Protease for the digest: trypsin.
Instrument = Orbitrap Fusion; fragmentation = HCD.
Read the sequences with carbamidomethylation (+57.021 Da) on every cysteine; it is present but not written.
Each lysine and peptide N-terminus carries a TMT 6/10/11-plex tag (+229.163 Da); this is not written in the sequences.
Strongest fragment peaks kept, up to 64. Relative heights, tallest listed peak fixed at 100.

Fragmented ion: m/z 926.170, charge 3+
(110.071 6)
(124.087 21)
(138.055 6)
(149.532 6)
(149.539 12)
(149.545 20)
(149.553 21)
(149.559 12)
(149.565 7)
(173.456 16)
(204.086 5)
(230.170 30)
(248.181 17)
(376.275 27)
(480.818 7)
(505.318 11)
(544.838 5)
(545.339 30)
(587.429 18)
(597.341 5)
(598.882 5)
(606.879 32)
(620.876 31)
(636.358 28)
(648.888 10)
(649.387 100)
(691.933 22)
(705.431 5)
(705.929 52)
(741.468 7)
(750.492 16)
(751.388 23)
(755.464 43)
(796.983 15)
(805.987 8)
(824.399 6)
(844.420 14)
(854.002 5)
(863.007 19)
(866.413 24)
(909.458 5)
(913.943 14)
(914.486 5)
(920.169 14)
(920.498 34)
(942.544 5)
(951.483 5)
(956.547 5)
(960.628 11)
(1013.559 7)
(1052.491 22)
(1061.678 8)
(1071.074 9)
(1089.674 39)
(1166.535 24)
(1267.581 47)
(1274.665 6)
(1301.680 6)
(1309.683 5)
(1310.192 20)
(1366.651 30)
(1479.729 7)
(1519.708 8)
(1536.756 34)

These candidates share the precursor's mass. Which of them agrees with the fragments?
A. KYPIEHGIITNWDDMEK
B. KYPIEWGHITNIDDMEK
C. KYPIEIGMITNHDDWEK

The answer is A, KYPIEHGIITNWDDMEK. Totals of matched b and y ions: 20 for A, 14 for B and 9 for C.

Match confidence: 99%
Assigned peaks:
y(1) 376.275
y(2) 505.318
y(3) 636.358
y(4) 751.388
y(5) 866.413
y(6) 1052.491
y(7) 1166.535
y(8) 1267.581
y(12)++ 844.420
b(1) 587.429
b(2) 750.492
b(4) 960.628
b(4)++ 480.818
b(5) 1089.674
b(5)++ 545.339
b(9)++ 755.464
b(10)++ 805.987
b(11)++ 863.007
b(13)++ 1013.559
b(14)++ 1071.074
b(10)-H2O++ 796.983
b(11)-H2O++ 854.002
a(5) 1061.678
prec-H2O+++ 920.169
prec-NH3+++ 920.498
imm(H) 110.071
intact tag 230.170